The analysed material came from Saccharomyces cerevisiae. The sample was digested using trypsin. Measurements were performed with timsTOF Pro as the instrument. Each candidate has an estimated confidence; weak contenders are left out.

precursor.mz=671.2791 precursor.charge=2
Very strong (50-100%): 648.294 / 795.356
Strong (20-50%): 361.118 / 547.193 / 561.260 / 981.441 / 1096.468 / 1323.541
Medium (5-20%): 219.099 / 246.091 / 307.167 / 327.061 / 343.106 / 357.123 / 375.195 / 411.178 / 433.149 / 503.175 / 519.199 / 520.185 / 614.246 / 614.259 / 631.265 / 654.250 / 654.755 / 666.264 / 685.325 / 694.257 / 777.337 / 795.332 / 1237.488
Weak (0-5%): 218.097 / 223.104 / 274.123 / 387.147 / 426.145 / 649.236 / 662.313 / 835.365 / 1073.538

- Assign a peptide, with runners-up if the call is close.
  NMDWFSGENNK 0.99

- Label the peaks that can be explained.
  a2 = 218.097; b2 = 246.091; b3-H2O = 343.106; b3 = 361.118; y3 = 375.195; a4 = 519.199; b4 = 547.193; y5 = 561.260; y10(2+) = 614.259; y6-NH3 = 631.265; y6 = 648.294; b5 = 694.257; y7 = 795.356; y8 = 981.441; y9 = 1096.468